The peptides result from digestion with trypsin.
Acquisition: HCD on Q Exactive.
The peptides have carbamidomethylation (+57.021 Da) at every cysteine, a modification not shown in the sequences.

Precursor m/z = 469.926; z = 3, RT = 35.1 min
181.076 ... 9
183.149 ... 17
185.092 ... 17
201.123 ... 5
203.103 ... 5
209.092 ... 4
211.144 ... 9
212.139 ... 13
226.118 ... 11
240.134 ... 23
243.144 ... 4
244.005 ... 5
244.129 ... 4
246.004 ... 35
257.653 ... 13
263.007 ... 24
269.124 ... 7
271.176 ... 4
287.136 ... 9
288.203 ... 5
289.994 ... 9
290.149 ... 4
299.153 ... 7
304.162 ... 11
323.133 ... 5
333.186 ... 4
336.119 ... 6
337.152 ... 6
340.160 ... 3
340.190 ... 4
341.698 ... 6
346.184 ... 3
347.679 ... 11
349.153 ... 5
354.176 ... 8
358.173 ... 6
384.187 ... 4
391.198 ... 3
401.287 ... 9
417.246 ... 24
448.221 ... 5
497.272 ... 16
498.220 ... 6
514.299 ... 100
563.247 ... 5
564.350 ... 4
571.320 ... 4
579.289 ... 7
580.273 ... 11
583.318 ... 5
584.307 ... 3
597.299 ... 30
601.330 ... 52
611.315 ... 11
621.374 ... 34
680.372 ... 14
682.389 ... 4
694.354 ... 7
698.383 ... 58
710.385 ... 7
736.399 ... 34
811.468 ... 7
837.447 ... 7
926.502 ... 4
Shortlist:
1) [Delta:H(2)C(2)]-VNNKDLPSPIER [very likely, 90%]
Calculated monoisotopic mass: 1406.7518 Da
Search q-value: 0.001
Neutral mass: 1406.756 Da
Residues the ladder does not order: V1-N2, E11-R12
Fragment matches: 304.16 is y2, 417.25 is y3, 514.30 is y4, 257.65 is y4++, 601.33 is y5, 698.38 is y6, 811.47 is y7, 926.50 is y8, 240.13 is b2, 354.18 is b3, 597.30 is b5, 299.15 is b5++, 710.39 is b6, 287.14 is y2-NH3, 497.27 is y4-NH3, 583.32 is y5-H2O, 584.31 is y5-NH3, 680.37 is y6-H2O, 337.15 is b3-NH3, 579.29 is b5-H2O, 580.27 is b5-NH3, 290.15 is b5-H2O++, 212.14 is a2, 682.39 is a6, 183.15 is int. LP-CO, 185.09 is int. PS, 211.14 is int. LP, 243.14 is int. NK, 244.13 is int. KD, 340.19 is int. PIE, 358.17 is int. NKD